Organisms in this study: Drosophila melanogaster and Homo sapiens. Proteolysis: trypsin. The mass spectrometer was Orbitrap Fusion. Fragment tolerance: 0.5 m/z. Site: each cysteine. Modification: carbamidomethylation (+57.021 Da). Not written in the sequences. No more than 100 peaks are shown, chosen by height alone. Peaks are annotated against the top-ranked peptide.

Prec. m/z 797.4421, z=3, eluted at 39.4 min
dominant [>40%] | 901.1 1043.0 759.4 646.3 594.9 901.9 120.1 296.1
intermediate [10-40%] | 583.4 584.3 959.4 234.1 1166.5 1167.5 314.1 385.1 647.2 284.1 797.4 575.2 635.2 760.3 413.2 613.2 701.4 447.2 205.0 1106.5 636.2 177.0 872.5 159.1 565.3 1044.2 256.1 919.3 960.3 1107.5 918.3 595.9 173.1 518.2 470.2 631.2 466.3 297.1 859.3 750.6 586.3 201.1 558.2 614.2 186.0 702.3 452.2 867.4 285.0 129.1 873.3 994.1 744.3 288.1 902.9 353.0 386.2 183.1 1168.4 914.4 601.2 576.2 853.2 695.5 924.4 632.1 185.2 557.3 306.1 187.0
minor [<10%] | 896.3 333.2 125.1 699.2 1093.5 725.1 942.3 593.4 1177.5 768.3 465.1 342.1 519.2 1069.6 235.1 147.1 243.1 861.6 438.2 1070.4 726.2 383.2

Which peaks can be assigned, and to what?
y1 +K 147.1 | y2 +S 234.1 | y3 +V 333.2 | y4 +N 447.2 | y5 +Q 575.2 | y6 +A 646.3 | y7 +L 759.4 | y8 +I 872.5 | y9 +S 959.4 | y10 +F 1106.5 | y11 +A 1177.5 | b2 +VT 201.1 | b3 +I 314.1 | b4 +V 413.2 | b5 +G 470.2 | b6 +I 583.4 | b8 +GQ 768.3 | b9 +V 867.4 | b10 +G 924.4 | y5-H2O 557.3 | y5-NH3 558.2 | b3-H2O 296.1 | b5-H2O 452.2 | b6-H2O 565.3 | a2 173.1 | immonium F 120.1 | y5+i 576.2 | y6+i 647.2 | y7+i 760.3 | y8+i 873.3 | y9+i 960.3 | y10+i 1107.5

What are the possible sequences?
VTIVGIGQVGMASAFSILAQNVSK 0.99